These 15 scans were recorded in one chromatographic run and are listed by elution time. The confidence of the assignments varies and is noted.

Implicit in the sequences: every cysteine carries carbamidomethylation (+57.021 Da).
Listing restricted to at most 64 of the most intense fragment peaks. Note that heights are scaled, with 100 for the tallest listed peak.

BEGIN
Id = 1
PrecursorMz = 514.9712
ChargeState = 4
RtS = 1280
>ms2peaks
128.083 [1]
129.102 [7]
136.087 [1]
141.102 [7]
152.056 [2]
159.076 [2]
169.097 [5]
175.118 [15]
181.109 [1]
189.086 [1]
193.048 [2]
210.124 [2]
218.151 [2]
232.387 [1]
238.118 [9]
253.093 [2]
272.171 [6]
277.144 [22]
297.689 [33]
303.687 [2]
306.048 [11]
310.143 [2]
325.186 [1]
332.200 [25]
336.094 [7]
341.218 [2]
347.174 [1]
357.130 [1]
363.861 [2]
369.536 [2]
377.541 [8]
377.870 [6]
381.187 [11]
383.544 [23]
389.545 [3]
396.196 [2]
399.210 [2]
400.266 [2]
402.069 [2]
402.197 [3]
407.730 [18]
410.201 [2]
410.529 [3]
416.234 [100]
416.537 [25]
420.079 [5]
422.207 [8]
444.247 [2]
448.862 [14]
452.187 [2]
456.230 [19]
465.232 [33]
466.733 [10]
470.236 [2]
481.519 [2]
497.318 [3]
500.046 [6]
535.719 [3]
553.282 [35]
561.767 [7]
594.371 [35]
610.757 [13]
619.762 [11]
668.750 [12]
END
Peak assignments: 175.118 (y1), 399.210 (y3), 456.230 (y4), 553.282 (y5), 277.144 (y5++), 668.750 (b12++), 452.187 (b5-H3PO4), 535.719 (b10-H3PO4++), 619.762 (b12-H3PO4++), 181.109 (a2), 410.201 (int PAPGS)
Possible peptides:
#1 HASSS[Phospho]PES[Phospho]PKPAPAPGSHR (low, 60%)
#2 HAS[Phospho]SSPES[Phospho]PKPAPAPGSHR (very low, 15%)
#3 HASS[Phospho]SPES[Phospho]PKPAPAPGSHR (very low, 10%)
Same sequence; the site is what is uncertain.
Species: Homo sapiens

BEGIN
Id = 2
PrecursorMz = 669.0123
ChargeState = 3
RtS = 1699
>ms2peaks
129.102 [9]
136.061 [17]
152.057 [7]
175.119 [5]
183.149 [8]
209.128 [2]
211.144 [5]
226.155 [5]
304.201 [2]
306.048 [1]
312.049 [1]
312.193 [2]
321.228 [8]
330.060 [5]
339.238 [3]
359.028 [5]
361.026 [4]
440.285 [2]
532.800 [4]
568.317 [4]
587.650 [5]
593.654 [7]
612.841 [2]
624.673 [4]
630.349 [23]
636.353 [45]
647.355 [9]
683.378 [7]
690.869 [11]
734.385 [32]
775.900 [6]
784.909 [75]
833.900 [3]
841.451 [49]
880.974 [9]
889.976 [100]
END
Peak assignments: 175.119 (y1), 833.900 (y15++), 226.155 (b2), 339.238 (b3), 440.285 (b4), 612.841 (b12++), 532.800 (y9-H3PO4++), 568.317 (y10-H3PO4++), 647.355 (y12-H3PO4++), 690.869 (y13-H3PO4++), 734.385 (y14-H3PO4++), 784.909 (y15-H3PO4++), 841.451 (y16-H3PO4++), 889.976 (y17-H3PO4++), 209.128 (b2-NH3), 321.228 (b3-H2O), 683.378 (b7-H2O), 636.353 (precursor-H3PO4+++), 183.149 (int PL-CO), 211.144 (int PL), 312.193 (int PLT)
Possible peptides:
#1 KPLTSSSAAPQRPIS[Phospho]TQR (moderate, 70%)
#2 KPLTSSSAAPQRPIST[Phospho]QR (very low, 25%)
Same sequence; the site is what is uncertain.
Species: Homo sapiens

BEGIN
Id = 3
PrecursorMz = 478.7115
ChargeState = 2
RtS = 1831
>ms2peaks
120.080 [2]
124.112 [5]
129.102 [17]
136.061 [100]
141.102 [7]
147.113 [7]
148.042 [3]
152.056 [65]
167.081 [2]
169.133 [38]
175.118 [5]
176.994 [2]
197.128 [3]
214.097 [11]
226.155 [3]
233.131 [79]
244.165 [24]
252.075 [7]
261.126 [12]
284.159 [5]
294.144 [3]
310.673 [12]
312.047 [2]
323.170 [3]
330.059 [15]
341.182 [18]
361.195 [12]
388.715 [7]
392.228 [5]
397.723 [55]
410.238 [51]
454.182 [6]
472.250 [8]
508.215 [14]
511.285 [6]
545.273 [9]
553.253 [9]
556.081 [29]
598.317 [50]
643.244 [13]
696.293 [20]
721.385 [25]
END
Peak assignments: 147.113 (y1), 244.165 (y2), 508.215 (y4), 696.293 (y6), 261.126 (b2), 129.102 (y1-H2O), 226.155 (y2-H2O), 410.238 (y4-H3PO4), 511.285 (y5-H3PO4), 598.317 (y6-H3PO4), 197.128 (b2-CH4SO), 284.159 (b3-CH4SO), 233.131 (a2)
Possible peptides:
#1 M[Oxidation]ISTPS[Phospho]PK (very high, 99%)
Species: Homo sapiens
Residues the ladder does not order: M1-I2, S3-T4, P5-S6

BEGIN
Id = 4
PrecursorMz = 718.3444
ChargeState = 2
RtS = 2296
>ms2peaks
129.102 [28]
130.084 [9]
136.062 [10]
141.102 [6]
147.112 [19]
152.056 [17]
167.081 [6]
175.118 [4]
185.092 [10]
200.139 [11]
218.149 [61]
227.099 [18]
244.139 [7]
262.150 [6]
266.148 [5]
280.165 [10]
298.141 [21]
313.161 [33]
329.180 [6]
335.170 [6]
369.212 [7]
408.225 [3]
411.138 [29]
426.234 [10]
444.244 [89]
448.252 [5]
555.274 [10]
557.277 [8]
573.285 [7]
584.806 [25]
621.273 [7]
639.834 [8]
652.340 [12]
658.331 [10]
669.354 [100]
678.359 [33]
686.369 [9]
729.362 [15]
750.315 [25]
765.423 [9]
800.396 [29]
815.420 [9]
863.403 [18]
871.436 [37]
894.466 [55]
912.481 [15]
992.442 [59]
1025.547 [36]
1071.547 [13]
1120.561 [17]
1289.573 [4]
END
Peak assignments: 147.112 (y1), 218.149 (y2), 444.244 (y4), 573.285 (y5), 686.369 (y6), 1025.547 (y9), 244.139 (b2), 411.138 (b3), 621.273 (b5), 750.315 (b6), 863.403 (b7), 992.442 (b8), 1289.573 (b11), 129.102 (y1-H2O), 130.084 (y1-NH3), 200.139 (y2-H2O), 329.180 (y3-H2O), 426.234 (y4-H2O), 555.274 (y5-H2O), 313.161 (b3-H3PO4), 652.340 (b6-H3PO4), 765.423 (b7-H3PO4), 894.466 (b8-H3PO4), 1120.561 (b10-H3PO4), 669.354 (precursor-H3PO4++), 298.141 (int PEA)
Possible peptides:
#1 SRS[Phospho]PLELEPEAK (very high, 99%)
Species: Homo sapiens
Residues the ladder does not order: S1-R2, P4-L5, P9-E10

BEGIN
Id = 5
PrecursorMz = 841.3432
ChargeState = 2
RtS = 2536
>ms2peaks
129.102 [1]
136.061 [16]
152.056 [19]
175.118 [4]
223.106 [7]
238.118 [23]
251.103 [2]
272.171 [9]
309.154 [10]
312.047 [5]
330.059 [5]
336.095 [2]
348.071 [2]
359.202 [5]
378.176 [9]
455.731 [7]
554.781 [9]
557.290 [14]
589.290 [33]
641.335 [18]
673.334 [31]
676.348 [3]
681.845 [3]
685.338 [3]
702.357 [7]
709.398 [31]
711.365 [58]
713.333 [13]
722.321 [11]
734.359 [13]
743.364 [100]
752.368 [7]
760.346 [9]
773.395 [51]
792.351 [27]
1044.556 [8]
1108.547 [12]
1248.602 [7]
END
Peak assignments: 175.118 (y1), 272.171 (y2), 359.202 (y3), 676.348 (y6), 773.395 (y7), 455.731 (y8++), 1108.547 (y10), 554.781 (y10++), 722.321 (y13++), 336.095 (b3), 709.398 (y7-CH4SO), 1044.556 (y10-CH4SO), 589.290 (y11-H3PO4++), 1248.602 (y12-H3PO4), 673.334 (y13-H3PO4++), 238.118 (b3-H3PO4), 309.154 (b4-H3PO4), 792.351 (precursor-H3PO4++)
Possible peptides:
#1 S[Phospho]APAS[Phospho]PTHPGLM[Oxidation]SPR (very high, 99%)
Species: Homo sapiens
Residues the ladder does not order: S1-A2, A4-S5, P6-T7, G10-M12

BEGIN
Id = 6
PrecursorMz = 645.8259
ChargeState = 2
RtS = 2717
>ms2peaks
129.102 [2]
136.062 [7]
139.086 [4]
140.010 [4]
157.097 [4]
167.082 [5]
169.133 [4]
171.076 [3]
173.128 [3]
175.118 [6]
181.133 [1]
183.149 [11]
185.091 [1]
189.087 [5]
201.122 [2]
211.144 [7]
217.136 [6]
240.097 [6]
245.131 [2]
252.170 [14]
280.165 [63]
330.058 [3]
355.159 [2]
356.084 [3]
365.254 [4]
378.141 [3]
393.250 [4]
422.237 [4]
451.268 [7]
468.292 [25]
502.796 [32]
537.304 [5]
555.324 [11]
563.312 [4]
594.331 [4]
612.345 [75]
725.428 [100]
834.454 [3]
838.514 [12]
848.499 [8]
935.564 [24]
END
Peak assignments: 175.118 (y1), 468.292 (y4), 555.324 (y5), 612.345 (y6), 725.428 (y7), 838.514 (y8), 935.564 (y9), 189.087 (b2), 356.084 (b3), 451.268 (y4-NH3), 594.331 (y6-H2O), 502.796 (y10-H3PO4++), 171.076 (b2-H2O), 355.159 (b4-H3PO4), 157.097 (int SP-CO), 167.082 (int SP-H2O), 183.149 (int PI-CO), 185.091 (int SP), 211.144 (int PI), 378.141 (int S[Phospho]PI)
Possible peptides:
#1 STS[Phospho]PIIGSPPVR (very high, 99%)
Species: Homo sapiens
Residues the ladder does not order: S1-T2, P9-V11

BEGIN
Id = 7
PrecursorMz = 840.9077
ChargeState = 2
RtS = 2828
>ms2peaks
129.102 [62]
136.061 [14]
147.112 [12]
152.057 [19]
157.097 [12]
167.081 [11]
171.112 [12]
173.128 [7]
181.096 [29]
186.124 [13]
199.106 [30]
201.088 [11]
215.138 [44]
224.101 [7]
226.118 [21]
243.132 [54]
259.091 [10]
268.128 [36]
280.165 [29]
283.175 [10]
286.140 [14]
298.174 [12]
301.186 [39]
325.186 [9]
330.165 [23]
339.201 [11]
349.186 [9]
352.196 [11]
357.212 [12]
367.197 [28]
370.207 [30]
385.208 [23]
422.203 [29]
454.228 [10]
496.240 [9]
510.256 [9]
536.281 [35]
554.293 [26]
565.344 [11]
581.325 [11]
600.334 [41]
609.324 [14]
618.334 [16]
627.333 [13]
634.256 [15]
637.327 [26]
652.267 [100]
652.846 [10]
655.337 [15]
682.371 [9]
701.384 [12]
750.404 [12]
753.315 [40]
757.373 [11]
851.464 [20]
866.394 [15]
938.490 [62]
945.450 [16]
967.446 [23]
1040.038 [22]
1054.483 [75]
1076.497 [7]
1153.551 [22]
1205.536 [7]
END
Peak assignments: 147.112 (y1), 301.186 (y3), 652.267 (y6), 753.315 (y7), 866.394 (y8), 967.446 (y9), 1054.483 (y10), 1153.551 (y11), 243.132 (b2), 330.165 (b3), 627.333 (b6), 129.102 (y1-H2O), 186.124 (y2-H2O), 283.175 (y3-H2O), 370.207 (y4-H3PO4), 554.293 (y6-H3PO4), 634.256 (y6-H2O), 655.337 (y7-H3PO4), 510.256 (b5-H2O), 609.324 (b6-H2O), 215.138 (a2), 171.112 (int PT-CO), 181.096 (int PT-H2O), 199.106 (int PT), 268.128 (int SPT-H2O), 280.165 (int PTV-H2O), 286.140 (int SPT), 298.174 (int PTV), 385.208 (int SPTV)
Possible peptides:
#1 LESPTVSTLTPSS[Phospho]PGK (very high, 98%)
Species: Homo sapiens
Residues the ladder does not order: L1-E2, P4-T5, P11-S13, P14-G15

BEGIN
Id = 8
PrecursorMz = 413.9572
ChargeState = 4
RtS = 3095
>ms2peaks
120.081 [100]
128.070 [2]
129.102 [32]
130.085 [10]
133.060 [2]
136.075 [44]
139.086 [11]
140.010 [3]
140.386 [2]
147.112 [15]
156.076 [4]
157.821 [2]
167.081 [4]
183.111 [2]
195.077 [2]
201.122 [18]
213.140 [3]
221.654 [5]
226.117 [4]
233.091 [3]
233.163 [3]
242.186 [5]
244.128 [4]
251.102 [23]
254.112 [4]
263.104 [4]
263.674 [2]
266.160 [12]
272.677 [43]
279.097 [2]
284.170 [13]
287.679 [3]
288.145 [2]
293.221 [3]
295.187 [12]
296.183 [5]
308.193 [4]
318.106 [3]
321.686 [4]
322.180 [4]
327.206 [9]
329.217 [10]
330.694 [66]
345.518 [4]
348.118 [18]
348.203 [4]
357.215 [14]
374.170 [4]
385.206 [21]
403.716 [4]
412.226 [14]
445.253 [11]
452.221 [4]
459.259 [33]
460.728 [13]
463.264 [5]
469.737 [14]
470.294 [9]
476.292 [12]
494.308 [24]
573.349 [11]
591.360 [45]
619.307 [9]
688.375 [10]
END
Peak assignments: 147.112 (y1), 284.170 (y2), 494.308 (y4), 591.360 (y5), 296.183 (y5++), 242.186 (b2), 357.215 (b3), 470.294 (b4), 129.102 (y1-H2O), 130.085 (y1-NH3), 266.160 (y2-H2O), 330.694 (y6-H3PO4++), 412.226 (y7-H3PO4++), 469.737 (y8-H3PO4++), 329.217 (a3), 244.128 (int KD), 251.102 (int DY-CO), 263.104 (int FD), 279.097 (int DY), 308.193 (int PPL), 348.203 (int PLH), 445.253 (int PPLH), 120.081 (immonium F), 136.075 (immonium Y)
Possible peptides:
#1 LKDLFDYS[Phospho]PPLHK (very high, 99%)
Species: Homo sapiens
Residues the ladder does not order: L1-K2, F5-S8, P10-L11

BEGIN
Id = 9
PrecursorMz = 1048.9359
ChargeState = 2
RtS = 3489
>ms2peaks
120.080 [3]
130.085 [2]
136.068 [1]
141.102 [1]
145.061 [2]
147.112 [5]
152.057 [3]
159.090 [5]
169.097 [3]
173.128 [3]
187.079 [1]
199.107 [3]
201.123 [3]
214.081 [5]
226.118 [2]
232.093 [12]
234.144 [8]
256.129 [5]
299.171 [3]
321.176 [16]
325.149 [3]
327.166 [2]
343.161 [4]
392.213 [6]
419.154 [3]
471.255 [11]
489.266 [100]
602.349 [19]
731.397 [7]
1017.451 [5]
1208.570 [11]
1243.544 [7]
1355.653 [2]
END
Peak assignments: 147.112 (y1), 234.144 (y2), 321.176 (y3), 392.213 (y4), 489.266 (y5), 602.349 (y6), 731.397 (y7), 1208.570 (y11), 1355.653 (y12), 145.061 (b2), 232.093 (b3), 130.085 (y1-NH3), 471.255 (y5-H2O), 214.081 (b3-H2O), 327.166 (b4-H2O), 141.102 (int PA-CO), 169.097 (int PA), 173.128 (int SL-CO), 201.123 (int SL), 256.129 (int PAS), 343.161 (int PASS), 120.080 (immonium F)
Possible peptides:
#1 SGSLDDS[Phospho]FSDFQELPASSK (moderate, 80%)
#2 SGS[Phospho]LDDSFSDFQELPASSK (very low, 15%)
Same sequence; the site is what is uncertain.
Species: Homo sapiens

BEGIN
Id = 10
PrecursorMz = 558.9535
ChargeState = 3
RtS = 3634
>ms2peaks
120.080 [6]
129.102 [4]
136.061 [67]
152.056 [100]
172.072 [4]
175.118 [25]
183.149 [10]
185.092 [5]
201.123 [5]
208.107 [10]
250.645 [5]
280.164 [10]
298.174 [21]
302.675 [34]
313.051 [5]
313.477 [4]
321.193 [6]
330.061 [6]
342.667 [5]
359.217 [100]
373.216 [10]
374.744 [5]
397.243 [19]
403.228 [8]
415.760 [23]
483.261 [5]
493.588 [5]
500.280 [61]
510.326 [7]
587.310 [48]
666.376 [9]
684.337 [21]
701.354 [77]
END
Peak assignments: 175.118 (y1), 403.228 (y3), 500.280 (y4), 250.645 (y4++), 587.310 (y5), 701.354 (y6), 298.174 (b3), 510.326 (b5), 342.667 (y6-NH3++), 280.164 (b3-H2O), 666.376 (b7-H3PO4), 183.149 (a2), 185.092 (int PS), 201.123 (int SI), 397.243 (int PSIV)
Possible peptides:
#1 IPSIVSS[Phospho]PLNSPLDR (moderate, 65%)
#2 IPSIVS[Phospho]SPLNSPLDR (very low, 35%)
Same sequence; the site is what is uncertain.
Species: Homo sapiens

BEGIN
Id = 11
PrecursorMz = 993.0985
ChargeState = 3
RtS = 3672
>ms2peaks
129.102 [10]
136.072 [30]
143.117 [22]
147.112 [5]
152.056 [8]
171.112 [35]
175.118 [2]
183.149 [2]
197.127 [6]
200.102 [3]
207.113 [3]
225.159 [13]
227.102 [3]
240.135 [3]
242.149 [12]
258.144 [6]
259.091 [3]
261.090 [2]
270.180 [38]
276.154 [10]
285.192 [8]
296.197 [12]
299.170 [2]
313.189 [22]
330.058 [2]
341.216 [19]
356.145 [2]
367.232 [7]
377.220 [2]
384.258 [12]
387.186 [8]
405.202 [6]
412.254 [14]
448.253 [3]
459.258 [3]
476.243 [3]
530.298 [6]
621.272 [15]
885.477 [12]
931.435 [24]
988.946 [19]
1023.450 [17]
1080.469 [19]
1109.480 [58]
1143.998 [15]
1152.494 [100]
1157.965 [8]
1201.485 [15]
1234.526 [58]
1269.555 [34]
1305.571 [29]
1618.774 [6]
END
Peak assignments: 147.112 (y1), 276.154 (y2), 621.272 (y5), 1618.774 (y13), 931.435 (y15++), 988.946 (y16++), 171.112 (b2), 270.180 (b3), 341.216 (b4), 412.254 (b5), 129.102 (y1-H2O), 258.144 (y2-H2O), 387.186 (y3-H2O), 1023.450 (y17-H3PO4++), 1109.480 (y19-H3PO4++), 1234.526 (y21-H3PO4++), 1305.571 (y23-H3PO4++), 143.117 (a2), 384.258 (a5), 242.149 (int VAA), 259.091 (int EE)
Possible peptides:
#1 GLVAAYSGDS[Phospho]DNEEELVERLESEEEK (high, 95%)
Species: Homo sapiens
Residues the ladder does not order: G1-L2, Y6-S10, N12-E13, E14-E21, S22-E24

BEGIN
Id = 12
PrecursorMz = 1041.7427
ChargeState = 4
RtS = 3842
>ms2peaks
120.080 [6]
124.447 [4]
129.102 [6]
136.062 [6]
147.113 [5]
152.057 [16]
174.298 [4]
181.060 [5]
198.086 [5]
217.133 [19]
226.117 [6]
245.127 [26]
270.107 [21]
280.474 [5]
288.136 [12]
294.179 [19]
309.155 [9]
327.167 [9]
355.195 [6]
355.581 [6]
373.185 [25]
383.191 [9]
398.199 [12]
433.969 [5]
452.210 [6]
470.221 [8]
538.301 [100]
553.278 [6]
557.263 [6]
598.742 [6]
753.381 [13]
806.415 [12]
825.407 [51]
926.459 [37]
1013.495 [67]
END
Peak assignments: 147.113 (y1), 294.179 (y2), 538.301 (y4), 825.407 (y7), 926.459 (y8), 1013.495 (y9), 129.102 (y1-H2O), 270.107 (b3-H2O), 383.191 (b4-H2O), 470.221 (b5-H2O), 557.263 (b6-H2O), 217.133 (int PF-CO), 245.127 (int PF), 309.155 (int PTQ-H2O), 327.167 (int PTQ), 373.185 (int PFQ), 398.199 (int APTQ), 120.080 (immonium F)
Possible peptides:
#1 EASLSSLTAPTQAPMSNS[Phospho]PSKPSLPFQTSQSTGTEPFFK (very low, 20%)
#2 EAS[Phospho]LSSLTAPTQAPMSNSPSKPSLPFQTSQSTGTEPFFK (very low, 5%)
#3 EASLSSLTAPTQAPMS[Phospho]NSPSKPSLPFQTSQSTGTEPFFK (very low, 5%)
#4 EASLSSLTAPTQAPMSNSPSKPS[Phospho]LPFQTSQSTGTEPFFK (very low, 5%)
Same sequence; the site is what is uncertain.

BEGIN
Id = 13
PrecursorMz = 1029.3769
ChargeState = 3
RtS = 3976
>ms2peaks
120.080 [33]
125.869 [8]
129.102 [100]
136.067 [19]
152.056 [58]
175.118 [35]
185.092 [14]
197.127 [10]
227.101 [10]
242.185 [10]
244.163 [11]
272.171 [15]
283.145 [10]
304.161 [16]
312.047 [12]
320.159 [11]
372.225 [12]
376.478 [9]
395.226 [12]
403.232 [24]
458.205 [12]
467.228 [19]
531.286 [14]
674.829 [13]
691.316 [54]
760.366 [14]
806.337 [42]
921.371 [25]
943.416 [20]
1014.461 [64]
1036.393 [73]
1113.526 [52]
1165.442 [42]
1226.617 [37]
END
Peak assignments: 175.118 (y1), 304.161 (y2), 403.232 (y3), 531.286 (y4), 691.316 (y5), 806.337 (y6), 921.371 (y7), 1036.393 (y8), 1165.442 (y9), 242.185 (b2), 120.080 (immonium F)
Possible peptides:
#1 IKYFGFDDLS[Phospho]ES[Phospho]EDDEDDDCQVER (low, 50%)
#2 IKY[Phospho]FGFDDLS[Phospho]ESEDDEDDDCQVER (very low, 20%)
#3 IKY[Phospho]FGFDDLSES[Phospho]EDDEDDDCQVER (very low, 20%)
Same sequence; the site is what is uncertain.
Species: Homo sapiens

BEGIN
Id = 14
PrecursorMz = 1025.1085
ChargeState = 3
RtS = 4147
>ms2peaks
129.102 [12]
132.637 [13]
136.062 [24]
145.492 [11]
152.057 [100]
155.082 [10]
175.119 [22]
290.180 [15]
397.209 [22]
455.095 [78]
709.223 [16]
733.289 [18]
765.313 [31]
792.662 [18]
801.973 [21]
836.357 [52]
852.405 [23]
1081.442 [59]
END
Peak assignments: 175.119 (y1), 765.313 (y6), 836.357 (y7), 1081.442 (y9), 852.405 (y15++), 709.223 (b6), 397.209 (int PGLE)
Possible peptides:
#1 HTSS[Phospho]TDGTITSSDPGLEILNMASCDLDR (very low, 15%)
#2 HTS[Phospho]STDGTITSSDPGLEILNMASCDLDR (very low, 15%)
#3 HT[Phospho]SSTDGTITSSDPGLEILNMASCDLDR (very low, 10%)
#4 HTSST[Phospho]DGTITSSDPGLEILNMASCDLDR (very low, 5%)
Same sequence; the site is what is uncertain.

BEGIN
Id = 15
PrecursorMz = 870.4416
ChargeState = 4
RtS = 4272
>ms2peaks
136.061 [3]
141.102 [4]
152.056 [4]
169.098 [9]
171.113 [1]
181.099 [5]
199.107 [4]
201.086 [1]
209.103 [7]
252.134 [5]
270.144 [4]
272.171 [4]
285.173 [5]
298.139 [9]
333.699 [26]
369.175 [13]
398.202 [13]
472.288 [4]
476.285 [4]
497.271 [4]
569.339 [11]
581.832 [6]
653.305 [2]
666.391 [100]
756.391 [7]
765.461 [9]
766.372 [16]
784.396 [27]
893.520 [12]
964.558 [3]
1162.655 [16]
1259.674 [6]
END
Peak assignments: 272.171 (y2), 472.288 (y4), 569.339 (y5), 285.173 (y5++), 666.391 (y6), 333.699 (y6++), 765.461 (y7), 893.520 (y8), 964.558 (y9), 1162.655 (y11), 581.832 (y11++), 209.103 (b2), 784.396 (b7), 653.305 (b6-H2O), 1259.674 (b12-H3PO4), 141.102 (int AP-CO), 169.098 (int AP), 171.113 (int PT-CO), 181.099 (int PT-H2O), 199.107 (int PT), 201.086 (int AE), 252.134 (int APT-H2O), 270.144 (int APT), 298.139 (int PAE), 369.175 (int PAEA), 398.202 (int PTAQ), 497.271 (int PTAQV)
Possible peptides:
#1 HAPTYTIPLS[Phospho]PVLS[Phospho]PTLPAEAPTAQVPPSLPR (moderate, 75%)
#2 HAPTYTIPLS[Phospho]PVLSPT[Phospho]LPAEAPTAQVPPSLPR (very low, 10%)
Same sequence; the site is what is uncertain.
Species: Homo sapiens

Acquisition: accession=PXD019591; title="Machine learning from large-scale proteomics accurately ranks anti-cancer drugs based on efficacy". Origin (species): Homo sapiens. Recorded for this sample: material: cancer cell line. Protease for the digest: trypsin. Note that the instrument was Q Exactive Plus.